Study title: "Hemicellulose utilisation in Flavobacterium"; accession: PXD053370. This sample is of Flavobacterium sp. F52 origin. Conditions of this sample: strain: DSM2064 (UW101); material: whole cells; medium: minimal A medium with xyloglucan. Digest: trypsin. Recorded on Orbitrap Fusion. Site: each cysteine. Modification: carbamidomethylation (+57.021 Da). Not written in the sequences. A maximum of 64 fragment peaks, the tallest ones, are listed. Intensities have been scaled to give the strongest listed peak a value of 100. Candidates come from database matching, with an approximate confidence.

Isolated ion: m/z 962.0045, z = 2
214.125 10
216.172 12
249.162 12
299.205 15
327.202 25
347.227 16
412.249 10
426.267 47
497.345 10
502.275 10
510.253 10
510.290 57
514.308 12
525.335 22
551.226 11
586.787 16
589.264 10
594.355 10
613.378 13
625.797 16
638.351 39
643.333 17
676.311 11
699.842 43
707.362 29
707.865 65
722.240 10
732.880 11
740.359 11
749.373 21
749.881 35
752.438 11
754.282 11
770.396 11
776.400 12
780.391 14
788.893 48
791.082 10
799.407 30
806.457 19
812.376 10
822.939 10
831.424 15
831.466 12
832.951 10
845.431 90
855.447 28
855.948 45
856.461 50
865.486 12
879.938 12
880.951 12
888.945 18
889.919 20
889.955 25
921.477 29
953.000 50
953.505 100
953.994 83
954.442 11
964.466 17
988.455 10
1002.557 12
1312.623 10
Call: NVIVVSGHDHNLQYISK (0.99)
Calculated monoisotopic mass: 1922.0010 Da
Explained intensity: 59%
Cleavages seen: 13 of 16
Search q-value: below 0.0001
Order taken from the database: N1-V2, S6-H8
Peak annotations:
214.125 10 unknown
216.172 12 unknown
249.162 12 unknown
299.205 15 a3
327.202 25 b3
347.227 16 y3
412.249 10 unknown
426.267 47 b4
497.345 10 a5
502.275 10 unknown
510.253 10 unknown
510.290 57 y4
514.308 12 unknown
525.335 22 b5
551.226 11 unknown
586.787 16 b11++
589.264 10 unknown
594.355 10 b6-H2O
613.378 13 unknown
625.797 16 unknown
638.351 39 y5
643.333 17 b12++
676.311 11 unknown
699.842 43 y12++
707.362 29 b13++
707.865 65 unknown
722.240 10 unknown
732.880 11 unknown
740.359 11 y13-H2O++
749.373 21 y13++
749.881 35 y13++ 13C
752.438 11 unknown
754.282 11 unknown
770.396 11 unknown
776.400 12 unknown
780.391 14 b14-NH3++
788.893 48 b14++
791.082 10 unknown
799.407 30 unknown
806.457 19 b8
812.376 10 unknown
822.939 10 unknown
831.424 15 unknown
831.466 12 unknown
832.951 10 unknown
845.431 90 b15++
855.447 28 y15++
855.948 45 y15++ 13C
856.461 50 unknown
865.486 12 y7
879.938 12 b16-H2O++
880.951 12 unknown
888.945 18 b16++
889.919 20 unknown
889.955 25 unknown
921.477 29 b9
953.000 50 prec-H2O++
953.505 100 prec-NH3++
953.994 83 unknown
954.442 11 unknown
964.466 17 unknown
988.455 10 unknown
1002.557 12 unknown
1312.623 10 unknown